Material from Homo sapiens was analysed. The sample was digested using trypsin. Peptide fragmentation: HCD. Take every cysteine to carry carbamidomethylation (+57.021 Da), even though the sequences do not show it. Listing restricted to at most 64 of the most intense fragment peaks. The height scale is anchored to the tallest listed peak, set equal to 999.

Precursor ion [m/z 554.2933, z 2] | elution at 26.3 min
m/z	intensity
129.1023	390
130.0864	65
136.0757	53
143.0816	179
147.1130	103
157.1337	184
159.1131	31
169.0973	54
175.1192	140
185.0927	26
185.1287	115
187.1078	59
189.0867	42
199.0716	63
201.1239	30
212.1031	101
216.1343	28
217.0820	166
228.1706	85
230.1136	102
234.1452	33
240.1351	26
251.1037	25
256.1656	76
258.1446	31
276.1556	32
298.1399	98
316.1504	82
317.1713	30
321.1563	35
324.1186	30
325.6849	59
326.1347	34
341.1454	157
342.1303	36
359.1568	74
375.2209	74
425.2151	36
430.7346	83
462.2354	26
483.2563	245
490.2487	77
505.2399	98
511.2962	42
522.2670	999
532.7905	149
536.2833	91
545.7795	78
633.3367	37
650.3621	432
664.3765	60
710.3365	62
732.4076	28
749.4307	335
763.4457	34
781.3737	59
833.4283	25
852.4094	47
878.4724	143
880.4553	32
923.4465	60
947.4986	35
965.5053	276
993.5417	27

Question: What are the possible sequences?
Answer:
1. (carb)-VSEVKPSYR: 0.99

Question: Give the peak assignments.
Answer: 175.1192 (y1 +R), 425.2151 (y3 +SY), 522.2670 (y4 +P), 650.3621 (y5 +K), 325.6849 (y5(2+)), 749.4307 (y6 +V), 375.2209 (y6(2+)), 878.4724 (y7 +E), 965.5053 (y8 +S), 483.2563 (y8(2+)), 143.0816 (b1 +(carb)-V), 230.1136 (b2 +S), 359.1568 (b3 +E), 321.1563 (y2-NH3), 505.2399 (y4-NH3), 633.3367 (y5-NH3), 317.1713 (y5-NH3(2+)), 732.4076 (y6-NH3), 430.7346 (y7-H2O(2+)), 947.4986 (y8-H2O), 212.1031 (b2-H2O), 341.1454 (b3-H2O), 545.7795 (precursor-NH3(2+)), 185.0927 (internal PS), 189.0867 (internal SE-CO), 199.0716 (internal SE-H2O), 217.0820 (internal SE), 228.1706 (internal VK), 251.1037 (internal SY), 298.1399 (internal SEV-H2O), 316.1504 (internal SEV), 136.0757 (Y immonium)

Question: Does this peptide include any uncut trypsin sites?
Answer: Zero.